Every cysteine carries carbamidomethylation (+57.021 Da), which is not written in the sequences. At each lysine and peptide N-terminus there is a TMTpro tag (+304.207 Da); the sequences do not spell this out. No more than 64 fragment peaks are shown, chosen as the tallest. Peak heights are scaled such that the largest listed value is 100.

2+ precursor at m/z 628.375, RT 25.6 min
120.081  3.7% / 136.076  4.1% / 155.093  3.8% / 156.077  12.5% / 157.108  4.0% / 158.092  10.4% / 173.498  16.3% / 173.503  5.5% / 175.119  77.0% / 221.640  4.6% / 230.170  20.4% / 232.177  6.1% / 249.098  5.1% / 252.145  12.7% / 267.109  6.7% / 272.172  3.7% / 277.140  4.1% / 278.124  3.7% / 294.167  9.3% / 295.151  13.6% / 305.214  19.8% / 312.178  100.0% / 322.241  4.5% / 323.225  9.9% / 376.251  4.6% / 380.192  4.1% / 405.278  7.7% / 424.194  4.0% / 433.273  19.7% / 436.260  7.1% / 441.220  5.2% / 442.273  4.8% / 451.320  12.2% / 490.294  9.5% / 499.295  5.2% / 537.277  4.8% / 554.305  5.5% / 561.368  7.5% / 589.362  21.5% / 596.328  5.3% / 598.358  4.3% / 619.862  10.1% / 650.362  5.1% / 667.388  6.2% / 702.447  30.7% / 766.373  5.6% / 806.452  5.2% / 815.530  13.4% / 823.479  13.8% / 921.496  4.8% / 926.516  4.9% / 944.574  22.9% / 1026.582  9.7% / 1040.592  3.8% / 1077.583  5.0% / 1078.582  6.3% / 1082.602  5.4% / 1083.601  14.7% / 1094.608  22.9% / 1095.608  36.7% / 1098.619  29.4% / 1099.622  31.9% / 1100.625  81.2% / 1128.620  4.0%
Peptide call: QGVLLEHR
Confidence: 0.99
Molecular formula: C49[13C]7H95N15[15N]2O15
Theoretical neutral mass: 1254.7369 Da
Cleavages seen: 7 of 7
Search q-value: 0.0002
Explained peaks: 157.108 = y1-18, 158.092 = y1-17, 175.119 = y1, 249.098 = int(EH-18), 267.109 = int(EH), 294.167 = y2-18, 295.151 = y2-17, 305.214 = tag ion, 312.178 = y2, 380.192 = int(LEH), 405.278 = a1, 424.194 = y3-17, 433.273 = b1, 441.220 = y3, 490.294 = b2, 537.277 = y4-17, 554.305 = y4, 561.368 = a3, 589.362 = b3, 619.862 = parent-17^2, 650.362 = y5-17, 667.388 = y5, 702.447 = b4, 806.452 = y7-17, 815.530 = b5, 823.479 = y7, 944.574 = b6

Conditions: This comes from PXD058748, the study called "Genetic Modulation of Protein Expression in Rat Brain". Sample origin: Rattus norvegicus. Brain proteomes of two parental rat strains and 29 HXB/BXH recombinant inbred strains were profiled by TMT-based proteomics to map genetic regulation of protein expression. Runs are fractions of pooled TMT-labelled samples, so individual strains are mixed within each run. The sample: material: whole brain. Proteins were digested with trypsin. MS2 spectra: HCD, acquired on Orbitrap Fusion.